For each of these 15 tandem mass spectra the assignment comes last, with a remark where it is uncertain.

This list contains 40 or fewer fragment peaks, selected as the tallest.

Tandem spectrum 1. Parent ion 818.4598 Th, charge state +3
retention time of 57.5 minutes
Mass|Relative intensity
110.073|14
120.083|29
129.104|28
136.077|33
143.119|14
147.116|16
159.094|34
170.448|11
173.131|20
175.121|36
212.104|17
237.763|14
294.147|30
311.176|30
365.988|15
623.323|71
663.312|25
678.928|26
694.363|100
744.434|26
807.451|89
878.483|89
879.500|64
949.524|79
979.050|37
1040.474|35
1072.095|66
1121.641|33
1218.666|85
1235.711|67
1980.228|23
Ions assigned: 175.121 = y1 +R, 623.323 = y5, 694.363 = y6 +A, 807.451 = y7 +I, 878.483 = y8 +A, 949.524 = y9 +A, 1218.666 = y12 +PTA, 979.050 = y18(2+), 1235.711 = b11, 744.434 = b14-NH3(2+), 136.077 = Imm-Y
Candidates, best first:
1. [+42.0106]-AGLNVLRIINEPTAAAIAYGLDR - 0.90
Mass error: +5.6 ppm
Share of listed intensity explained: 57%

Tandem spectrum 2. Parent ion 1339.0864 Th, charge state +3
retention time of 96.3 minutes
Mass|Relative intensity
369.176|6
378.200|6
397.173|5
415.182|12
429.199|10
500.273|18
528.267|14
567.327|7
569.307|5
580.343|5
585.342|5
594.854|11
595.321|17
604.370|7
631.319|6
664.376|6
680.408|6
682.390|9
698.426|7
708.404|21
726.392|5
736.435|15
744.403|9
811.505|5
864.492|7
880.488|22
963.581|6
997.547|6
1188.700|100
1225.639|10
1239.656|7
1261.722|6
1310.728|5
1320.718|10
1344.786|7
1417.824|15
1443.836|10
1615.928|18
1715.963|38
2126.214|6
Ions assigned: 378.200 = y4, 604.370 = y6 +LI, 963.581 = y9 +FLV, 1188.700 = y11 +PQ, 594.854 = y11(2+), 1344.786 = y13 +GV, 1715.963 = y16 +IEE, 664.376 = y13-NH3(2+), 415.182 = EEGV internal, 429.199 = IEEG internal, 585.342 = PQFLV internal, 698.426 = PQFLVL internal
Candidates, best first:
1. [+42.0106]-VGNALEYVSRNIFKRPLGSRIEEGVPQFLVLISSGK - 0.60

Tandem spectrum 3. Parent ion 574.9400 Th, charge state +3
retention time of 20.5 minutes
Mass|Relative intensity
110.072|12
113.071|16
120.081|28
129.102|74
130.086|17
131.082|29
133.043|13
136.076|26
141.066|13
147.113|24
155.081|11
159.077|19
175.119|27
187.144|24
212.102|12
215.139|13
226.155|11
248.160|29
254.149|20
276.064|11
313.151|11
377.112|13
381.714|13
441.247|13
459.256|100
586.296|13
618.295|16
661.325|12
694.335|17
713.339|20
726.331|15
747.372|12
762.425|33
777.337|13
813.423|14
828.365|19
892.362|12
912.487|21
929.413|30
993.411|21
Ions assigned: 147.113 = y1 +K, 248.160 = y2 +T, 459.256 = y4 +PN, 618.295 = y10(2+), 726.331 = y12(2+) +TD, 159.077 = b2 +GT, 129.102 = y1-H2O, 130.086 = y1-NH3, 441.247 = y4-H2O, 813.423 = y7-CH4SO, 912.487 = y8-CH4SO, 586.296 = y10-CH4SO(2+), 694.335 = y12-CH4SO(2+), 141.066 = b2-H2O, 254.149 = b3-H2O, 131.082 = a2, 313.151 = PNT internal, 377.112 = TDC[+57.0215] internal, 133.043 = Imm-C(cam)
Candidates, best first:
1. GTLTDC[+57.0215]VVM[+15.9949]RDPNTK - 0.90
Mass error: -5.5 ppm
Share of listed intensity explained: 56%

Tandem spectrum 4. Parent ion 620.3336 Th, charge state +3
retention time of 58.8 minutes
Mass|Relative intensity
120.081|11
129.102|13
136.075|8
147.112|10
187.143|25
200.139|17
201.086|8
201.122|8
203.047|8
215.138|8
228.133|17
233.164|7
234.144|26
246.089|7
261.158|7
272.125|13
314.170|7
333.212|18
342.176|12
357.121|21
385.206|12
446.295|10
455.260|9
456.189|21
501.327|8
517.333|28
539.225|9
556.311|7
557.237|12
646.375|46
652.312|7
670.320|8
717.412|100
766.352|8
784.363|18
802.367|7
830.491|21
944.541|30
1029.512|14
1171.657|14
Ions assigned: 147.112 = y1 +K, 234.144 = y2 +S, 333.212 = y3 +V, 446.295 = y4 +L, 517.333 = y5 +A, 646.375 = y6 +E, 717.412 = y7 +A, 830.491 = y8 +I, 944.541 = y9 +N, 1171.657 = y12 +GGI, 203.047 = b1 +[+42.0106]-C[+57.0215], 802.367 = b8, 1029.512 = b10 +IN, 129.102 = y1-H2O, 215.138 = y4-NH3(2+), 357.121 = b3-H2O, 456.189 = b4-H2O, 557.237 = b5-H2O, 670.320 = b6-H2O, 784.363 = b8-H2O, 246.089 = a2, 200.139 = IN-CO internal, 201.086 = AE internal, 201.122 = TV internal, 228.133 = IN internal, 272.125 = AEA internal, 314.170 = IAE internal, 342.176 = GGIN internal, 385.206 = IAEA internal
Candidates, best first:
1. [+42.0106]-C[+57.0215]ATVTIGGINIAEALVSK - 0.99
Mass error: -4.3 ppm
Share of listed intensity explained: 83%

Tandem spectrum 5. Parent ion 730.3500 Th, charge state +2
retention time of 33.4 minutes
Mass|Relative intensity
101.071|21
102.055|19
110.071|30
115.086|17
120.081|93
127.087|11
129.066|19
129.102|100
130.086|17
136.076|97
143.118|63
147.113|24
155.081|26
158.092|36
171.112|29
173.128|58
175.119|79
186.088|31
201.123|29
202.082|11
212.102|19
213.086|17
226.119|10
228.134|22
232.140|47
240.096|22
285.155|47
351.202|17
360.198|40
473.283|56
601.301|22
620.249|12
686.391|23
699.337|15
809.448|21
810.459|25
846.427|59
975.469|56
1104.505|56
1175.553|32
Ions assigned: 175.119 = y1 +R, 232.140 = y2 +G, 360.198 = y3 +Q, 473.283 = y4 +L, 686.391 = y6 +NV, 846.427 = y7 +C[+57.0215], 975.469 = y8 +E, 1104.505 = y9 +E, 1175.553 = y10 +A, 171.112 = b2 +AV, 285.155 = b3 +N, 158.092 = y1-NH3, 143.118 = a2, 186.088 = NA internal, 101.071 = Imm-Q, 102.055 = Imm-E
Candidates, best first:
1. AVNAEEC[+57.0215]NVLQGR - 0.99
Mass error: -2.1 ppm
Share of listed intensity explained: 49%

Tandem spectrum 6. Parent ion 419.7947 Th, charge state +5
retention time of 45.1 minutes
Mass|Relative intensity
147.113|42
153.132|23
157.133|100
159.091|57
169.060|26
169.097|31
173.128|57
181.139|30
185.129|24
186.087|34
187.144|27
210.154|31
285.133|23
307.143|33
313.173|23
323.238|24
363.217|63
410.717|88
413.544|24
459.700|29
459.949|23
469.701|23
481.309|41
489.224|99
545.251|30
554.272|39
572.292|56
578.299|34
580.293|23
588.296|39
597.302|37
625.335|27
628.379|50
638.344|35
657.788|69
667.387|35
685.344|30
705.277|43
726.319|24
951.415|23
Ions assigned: 147.113 = y1 +K, 307.143 = y2 +C[+57.0215], 545.251 = y4 +TH, 705.277 = y5 +C[+57.0215], 951.415 = y7 +FV, 657.788 = y10(2+) +PEH, 726.319 = y11(2+) +H, 185.129 = b2 +AL, 157.133 = a2, 159.091 = Imm-W
Candidates, best first:
1. ALGQSWHPEHFVC[+57.0215]THC[+57.0215]K as its M+1 isotope - 0.90
Share of listed intensity explained: 28%

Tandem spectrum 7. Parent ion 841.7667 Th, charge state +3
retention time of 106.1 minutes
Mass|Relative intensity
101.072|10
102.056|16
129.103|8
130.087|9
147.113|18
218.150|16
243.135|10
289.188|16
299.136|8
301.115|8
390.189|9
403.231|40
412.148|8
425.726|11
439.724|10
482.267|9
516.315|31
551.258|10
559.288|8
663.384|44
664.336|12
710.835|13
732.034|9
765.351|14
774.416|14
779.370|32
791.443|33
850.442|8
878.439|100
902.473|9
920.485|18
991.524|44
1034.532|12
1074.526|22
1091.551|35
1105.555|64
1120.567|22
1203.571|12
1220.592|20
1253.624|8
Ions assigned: 147.113 = y1 +K, 218.150 = y2 +A, 289.188 = y3 +A, 403.231 = y4 +N, 516.315 = y5 +I, 663.384 = y6 +F, 791.443 = y7 +Q, 920.485 = y8 +E, 1034.532 = y9 +N, 1220.592 = y11 +EG, 129.103 = y1-H2O, 130.087 = y1-NH3, 774.416 = y7-NH3, 902.473 = y8-H2O, 1203.571 = y11-NH3, 1074.526 = b9-NH3, 243.135 = IE internal, 301.115 = EGN internal, 101.072 = Imm-Q, 102.056 = Imm-E
Candidates, best first:
1. [+43.0058]-VRLGEHNIEVLEGNEQFINAAK - 0.90
Mass error: -3.8 ppm
Share of listed intensity explained: 46%

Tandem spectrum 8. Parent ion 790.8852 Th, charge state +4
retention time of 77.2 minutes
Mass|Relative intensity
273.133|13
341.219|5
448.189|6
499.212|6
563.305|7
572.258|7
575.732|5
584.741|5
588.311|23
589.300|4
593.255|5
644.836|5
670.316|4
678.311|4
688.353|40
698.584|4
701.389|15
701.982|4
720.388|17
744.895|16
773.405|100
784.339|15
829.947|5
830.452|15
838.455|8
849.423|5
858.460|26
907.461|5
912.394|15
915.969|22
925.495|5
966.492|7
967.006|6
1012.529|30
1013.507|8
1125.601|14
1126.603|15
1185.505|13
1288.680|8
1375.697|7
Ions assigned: 588.311 = y5, 701.389 = y6 +I, 838.455 = y7 +H, 1125.601 = y10 +LSS, 563.305 = y10(2+), 644.836 = y11(2+) +Y, 1375.697 = y12 +S, 688.353 = y12(2+), 744.895 = y13(2+) +L, 773.405 = y14(2+) +G, 829.947 = y15(2+) +L, 858.460 = y16(2+) +G, 915.969 = y17(2+) +D, 966.492 = y18(2+) +T, 341.219 = GLGL internal, 572.258 = NWRD internal, 1126.603 = y10 M+1
Candidates, best first:
1. [+42.0106]-FKNWRDPDQTDGLGLSYLSSHIANVER - 0.90
Mass error: -8.1 ppm
Share of listed intensity explained: 62%

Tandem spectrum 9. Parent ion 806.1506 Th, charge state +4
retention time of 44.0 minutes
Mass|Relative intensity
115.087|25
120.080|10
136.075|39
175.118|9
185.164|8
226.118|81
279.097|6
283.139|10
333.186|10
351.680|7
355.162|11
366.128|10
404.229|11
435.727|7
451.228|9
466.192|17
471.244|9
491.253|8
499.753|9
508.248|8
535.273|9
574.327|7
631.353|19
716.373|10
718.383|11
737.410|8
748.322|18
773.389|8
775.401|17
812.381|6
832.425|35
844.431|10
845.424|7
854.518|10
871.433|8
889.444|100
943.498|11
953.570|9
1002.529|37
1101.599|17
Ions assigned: 175.118 = y1 +R, 333.186 = y3 +SA, 404.229 = y4 +A, 574.327 = y6 +GL, 631.353 = y7 +G, 718.383 = y8 +S, 775.401 = y9 +G, 832.425 = y10 +G, 889.444 = y11 +G, 1002.529 = y12 +I, 1101.599 = y13 +V, 466.192 = b4, 748.322 = b7 +PQG, 871.433 = y11-H2O, 226.118 = PQ internal, 279.097 = YD internal, 283.139 = PQG internal, 355.162 = EPQ internal, 366.128 = SYD internal, 451.228 = PQPQ internal, 508.248 = PQPQG internal, 136.075 = Imm-Y
Candidates, best first:
1. [-17.0265]-QEPQPQGPPPAAGAVASYDYLVIGGGSGGLASAR - 0.90
Mass error: -1.7 ppm
Share of listed intensity explained: 74%

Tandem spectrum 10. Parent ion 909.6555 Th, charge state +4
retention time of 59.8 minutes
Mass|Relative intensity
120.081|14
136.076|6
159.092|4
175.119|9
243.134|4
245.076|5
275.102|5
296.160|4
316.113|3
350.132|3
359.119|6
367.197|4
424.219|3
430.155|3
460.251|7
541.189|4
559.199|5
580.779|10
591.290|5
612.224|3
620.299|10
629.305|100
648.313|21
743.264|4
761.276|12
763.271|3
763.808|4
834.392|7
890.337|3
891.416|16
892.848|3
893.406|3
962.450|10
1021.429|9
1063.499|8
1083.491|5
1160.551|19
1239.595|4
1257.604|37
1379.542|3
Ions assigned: 175.119 = y1 +R, 460.251 = y4 +GID, 591.290 = y5 +M, 648.313 = y6 +G, 834.392 = y7 +W, 891.416 = y8 +G, 962.450 = y9 +A, 1063.499 = y10 +T, 1160.551 = y11 +P, 580.779 = y11(2+), 1257.604 = y12 +P, 629.305 = y12(2+), 359.119 = b4, 559.199 = b6 +EA, 1239.595 = y12-H2O, 620.299 = y12-H2O(2+), 541.189 = b6-H2O, 243.134 = LE internal, 245.076 = DE internal, 296.160 = PPT internal, 316.113 = DEA internal, 350.132 = EYG internal, 367.197 = PPTA internal, 424.219 = PPTAG internal, 120.081 = Imm-F, 136.076 = Imm-Y, 159.092 = Imm-W
Candidates, best first:
1. AGDDEAM[+15.9949]FIDENFC[+57.0215]TALEYGLPPTAGWGMGIDR - 0.90
Mass error: +6.5 ppm
Share of listed intensity explained: 85%

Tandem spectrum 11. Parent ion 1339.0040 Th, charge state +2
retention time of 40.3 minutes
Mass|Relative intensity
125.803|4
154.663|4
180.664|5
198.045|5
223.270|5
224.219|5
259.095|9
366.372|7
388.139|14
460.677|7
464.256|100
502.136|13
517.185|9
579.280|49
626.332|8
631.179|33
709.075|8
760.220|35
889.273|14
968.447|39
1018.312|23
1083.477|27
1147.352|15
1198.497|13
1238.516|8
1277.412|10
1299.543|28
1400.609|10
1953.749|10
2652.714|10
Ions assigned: 464.256 = y4, 579.280 = y5 +D, 968.447 = y8 +PEY, 1083.477 = y9 +D, 1198.497 = y10 +D, 1299.543 = y11 +T, 1400.609 = y12 +T, 259.095 = b2 +EE, 1277.412 = b10, 388.139 = EEE internal, 517.185 = EEEE internal
Candidates, best first:
1. EEDEEEEEEETTDDPEYDPGYK - 0.90
Mass error: +1.9 ppm
Share of listed intensity explained: 59%

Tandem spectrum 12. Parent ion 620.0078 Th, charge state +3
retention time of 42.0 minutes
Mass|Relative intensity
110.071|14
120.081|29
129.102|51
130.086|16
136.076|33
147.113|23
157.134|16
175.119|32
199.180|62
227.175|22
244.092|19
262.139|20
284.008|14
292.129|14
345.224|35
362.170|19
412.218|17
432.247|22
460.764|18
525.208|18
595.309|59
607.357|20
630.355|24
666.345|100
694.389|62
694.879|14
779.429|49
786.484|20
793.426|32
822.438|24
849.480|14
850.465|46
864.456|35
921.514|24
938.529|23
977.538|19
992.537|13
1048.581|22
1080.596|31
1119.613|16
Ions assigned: 147.113 = y1 +K, 262.139 = y2 +D, 432.247 = y4 +GL, 595.309 = y5 +Y, 666.345 = y6 +A, 779.429 = y7 +I, 850.465 = y8 +A, 992.537 = y10 +AA, 129.102 = y1-H2O, 130.086 = y1-NH3, 292.129 = AYG internal, 412.218 = PTAAA internal, 136.076 = Imm-Y
Candidates, best first:
1. [+42.0106]-RIINEPTAAAIAYGLDK - 0.99
Mass error: +1.1 ppm
Share of listed intensity explained: 41%

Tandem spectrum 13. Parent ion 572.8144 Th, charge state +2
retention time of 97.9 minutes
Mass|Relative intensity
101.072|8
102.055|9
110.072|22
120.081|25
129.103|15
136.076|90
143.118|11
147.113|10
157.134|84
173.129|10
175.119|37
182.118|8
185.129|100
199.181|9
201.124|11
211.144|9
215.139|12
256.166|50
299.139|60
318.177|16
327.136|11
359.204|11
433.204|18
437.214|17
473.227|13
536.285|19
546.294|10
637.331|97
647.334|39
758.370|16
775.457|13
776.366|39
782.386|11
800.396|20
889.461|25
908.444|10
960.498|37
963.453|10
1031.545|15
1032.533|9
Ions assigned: 147.113 = y1 +K, 318.177 = y3 +NG, 433.204 = y4 +D, 546.294 = y5 +L, 647.334 = y6 +T, 889.461 = y8 +LE, 960.498 = y9 +A, 1031.545 = y10 +A, 185.129 = b2 +LA, 256.166 = b3 +A, 129.103 = y1-H2O, 758.370 = y7-H2O, 157.134 = a2, 215.139 = TL internal, 102.055 = Imm-E
Candidates, best first:
1. LAALETLDNGK - 0.99
Mass error: +0.6 ppm
Share of listed intensity explained: 44%

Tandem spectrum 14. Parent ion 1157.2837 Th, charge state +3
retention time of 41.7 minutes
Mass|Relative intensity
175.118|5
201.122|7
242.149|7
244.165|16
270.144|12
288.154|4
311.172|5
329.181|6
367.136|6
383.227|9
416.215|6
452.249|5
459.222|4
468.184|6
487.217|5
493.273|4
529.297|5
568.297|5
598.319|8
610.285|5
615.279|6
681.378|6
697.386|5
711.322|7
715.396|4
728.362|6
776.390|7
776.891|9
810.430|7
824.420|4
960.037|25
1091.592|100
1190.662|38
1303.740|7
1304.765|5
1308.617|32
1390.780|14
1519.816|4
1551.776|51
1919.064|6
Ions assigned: 175.118 = y1 +R, 568.297 = y5, 681.378 = y6 +I, 1091.592 = y10, 1190.662 = y11 +V, 1303.740 = y12 +I, 1390.780 = y13 +S, 1919.064 = y18, 960.037 = y18(2+), 201.122 = LS internal, 242.149 = IQ internal, 270.144 = ISS-H2O internal, 288.154 = ISS internal, 311.172 = SIQ-H2O internal, 329.181 = SIQ internal, 416.215 = SSIQ internal
Candidates, best first:
1. EFQDAYVLLSEKKISSIQSIVPALEIANAHR - 0.90
Mass error: -9.3 ppm
Share of listed intensity explained: 53%

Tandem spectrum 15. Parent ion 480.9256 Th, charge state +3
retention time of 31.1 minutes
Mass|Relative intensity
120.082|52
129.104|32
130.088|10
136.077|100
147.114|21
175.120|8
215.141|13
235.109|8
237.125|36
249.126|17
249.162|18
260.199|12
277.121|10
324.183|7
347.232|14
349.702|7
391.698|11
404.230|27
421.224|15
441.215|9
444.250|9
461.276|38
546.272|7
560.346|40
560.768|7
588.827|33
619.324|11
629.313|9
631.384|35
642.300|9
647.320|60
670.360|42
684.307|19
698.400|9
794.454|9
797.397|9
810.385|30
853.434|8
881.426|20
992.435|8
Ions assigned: 147.114 = y1 +K, 260.199 = y2 +I, 347.232 = y3 +S, 461.276 = y4 +N, 560.346 = y5 +V, 631.384 = y6 +A, 794.454 = y7 +Y, 588.827 = y10(2+) +RPE, 670.360 = y11(2+) +Y, 421.224 = b3 +TYR, 647.320 = b5 +PE, 810.385 = b6 +Y, 881.426 = b7 +A, 441.215 = b7(2+), 129.104 = y1-H2O, 130.088 = y1-NH3, 444.250 = y4-NH3, 629.313 = b5-H2O, 237.125 = a2, 619.324 = a5, 853.434 = a7, 235.109 = YA internal, 546.272 = YRPE internal, 136.077 = Imm-Y
Candidates, best first:
1. TYRPEYAVNSIK - 0.99
Mass error: +9.8 ppm
Share of listed intensity explained: 72%

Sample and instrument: Organism(s): Homo sapiens. For these spectra the fragmentation method was HCD.